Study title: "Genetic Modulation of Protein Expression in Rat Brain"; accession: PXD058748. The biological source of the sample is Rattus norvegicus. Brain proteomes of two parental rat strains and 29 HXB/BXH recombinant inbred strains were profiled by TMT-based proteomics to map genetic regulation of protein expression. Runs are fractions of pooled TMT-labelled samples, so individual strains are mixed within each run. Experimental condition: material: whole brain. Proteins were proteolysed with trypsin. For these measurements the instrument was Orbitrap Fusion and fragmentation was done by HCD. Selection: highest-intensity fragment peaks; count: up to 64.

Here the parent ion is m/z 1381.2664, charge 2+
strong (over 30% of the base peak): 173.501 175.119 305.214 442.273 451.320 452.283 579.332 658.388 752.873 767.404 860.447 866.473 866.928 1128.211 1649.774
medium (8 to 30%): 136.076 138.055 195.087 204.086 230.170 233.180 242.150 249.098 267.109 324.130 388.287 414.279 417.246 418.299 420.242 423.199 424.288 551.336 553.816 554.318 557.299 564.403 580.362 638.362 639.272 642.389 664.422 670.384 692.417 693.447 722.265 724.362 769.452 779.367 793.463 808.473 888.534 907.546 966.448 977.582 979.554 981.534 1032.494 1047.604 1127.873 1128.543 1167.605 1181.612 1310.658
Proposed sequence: [+304.2071]-HHITIAEIYETELVDIEK[+304.2071], confident, 99%
Chemical formula: C113[13C]14H203N25[15N]4O38; Monoisotopic mass: 2760.5195 Da; Share of listed intensity explained: 28%; Cleavages seen: 10 of 17; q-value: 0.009; Source protein: Beta-soluble NSF attachment protein (Napb, P85969); Position in protein: 123-140; Taxon: Rattus norvegicus; Residues whose order the peaks leave open: I5-A6, E7-L13
Explained peaks:
- 451.320: y1
- 305.214: tag ion
- 579.332: b2
- 442.273: b1
- 580.362: y2
- 414.279: a1
- 693.447: y3
- 808.473: y4
- 793.463: b4
- 692.417: b3
- 551.336: a2
- 907.546: y5
- 977.582: b6
- 664.422: a3
- 888.534: b5-H2O
- 136.076: immonium Y